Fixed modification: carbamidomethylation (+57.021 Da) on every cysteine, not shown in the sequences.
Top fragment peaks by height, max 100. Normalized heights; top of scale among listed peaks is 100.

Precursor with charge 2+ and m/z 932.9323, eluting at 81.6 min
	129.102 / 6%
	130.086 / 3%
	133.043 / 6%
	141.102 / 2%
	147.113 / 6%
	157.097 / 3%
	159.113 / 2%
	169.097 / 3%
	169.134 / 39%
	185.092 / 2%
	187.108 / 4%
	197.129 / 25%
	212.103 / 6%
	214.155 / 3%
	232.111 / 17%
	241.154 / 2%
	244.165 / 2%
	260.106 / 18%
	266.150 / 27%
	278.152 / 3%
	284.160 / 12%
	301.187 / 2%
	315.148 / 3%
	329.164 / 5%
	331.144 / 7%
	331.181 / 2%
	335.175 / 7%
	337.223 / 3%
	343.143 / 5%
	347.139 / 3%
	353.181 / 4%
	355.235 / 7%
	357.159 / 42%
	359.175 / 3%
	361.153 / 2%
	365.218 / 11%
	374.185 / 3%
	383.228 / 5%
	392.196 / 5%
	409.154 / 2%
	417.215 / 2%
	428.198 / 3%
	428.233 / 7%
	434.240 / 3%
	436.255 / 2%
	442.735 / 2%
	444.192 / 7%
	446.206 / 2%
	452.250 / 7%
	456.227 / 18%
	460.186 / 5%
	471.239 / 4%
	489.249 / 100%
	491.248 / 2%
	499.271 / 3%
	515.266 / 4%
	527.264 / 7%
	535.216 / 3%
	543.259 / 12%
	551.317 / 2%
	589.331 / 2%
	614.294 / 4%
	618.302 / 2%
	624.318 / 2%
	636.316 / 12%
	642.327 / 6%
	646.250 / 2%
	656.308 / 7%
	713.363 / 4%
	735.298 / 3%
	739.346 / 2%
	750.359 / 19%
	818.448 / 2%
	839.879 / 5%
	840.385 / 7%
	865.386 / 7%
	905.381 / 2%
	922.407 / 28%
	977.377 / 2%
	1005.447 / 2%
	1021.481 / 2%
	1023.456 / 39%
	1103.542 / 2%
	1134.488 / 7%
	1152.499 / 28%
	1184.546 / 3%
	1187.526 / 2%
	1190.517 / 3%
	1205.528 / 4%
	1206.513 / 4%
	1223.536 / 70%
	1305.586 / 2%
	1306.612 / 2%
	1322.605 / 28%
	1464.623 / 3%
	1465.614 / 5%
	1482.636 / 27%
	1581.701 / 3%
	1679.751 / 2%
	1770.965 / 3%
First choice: VSPVCVAETGDNFPGGMK, probability 0.99
PTMs: only the fixed ones
Theoretical neutral mass: 1863.8495 Da
Precursor mass error: +0.3 ppm
Matched intensity: 86%
Organism: Dicentrarchus labrax
Stretches of unproven order: V1-S2
Marked peaks:
129.102  y1-H2O
130.086  y1-NH3
133.043  Imm-C(cam)
147.113  y1
157.097  internal SP-CO
159.113  a2
169.097  b2-H2O
169.134  internal PV-CO
185.092  internal SP
187.108  b2
197.129  internal PV
212.103  internal PGG
232.111  internal VC-CO
260.106  internal VC
266.150  b3-H2O
278.152  y2
284.160  b3
331.144  internal CVA
335.175  y3
343.143  internal PGGM
355.235  a4
357.159  internal PVC
359.175  internal VCV
365.218  b4-H2O
374.185  y4-H2O
383.228  b4
392.196  y4
444.192  internal SPVC
456.227  internal PVCV
460.186  internal CVAE
489.249  y5
515.266  a5
527.264  internal PVCVA
543.259  b5
624.318  b6-H2O
636.316  y6
642.327  b6
656.308  internal PVCVAE
713.363  b7
750.359  y7
839.879  y16(2+)
840.385  y16(2+)+i
865.386  y8
905.381  y9-NH3
922.407  y9
1005.447  y10-H2O
1023.456  y10
1134.488  y11-H2O
1152.499  y11
1205.528  y12-H2O
1206.513  y12-NH3
1223.536  y12
1305.586  y13-NH3
1322.605  y13
1464.623  y14-H2O
1465.614  y14-NH3
1482.636  y14
1581.701  y15

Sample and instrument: Species sampled: Dicentrarchus labrax. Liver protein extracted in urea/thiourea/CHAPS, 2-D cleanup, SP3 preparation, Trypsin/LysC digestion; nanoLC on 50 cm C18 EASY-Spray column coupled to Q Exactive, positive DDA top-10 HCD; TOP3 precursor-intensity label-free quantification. Conditions of this sample: material: liver; time: 85 days of feeding. The proteins had been digested by trypsin. The mass spectrometer was Q Exactive.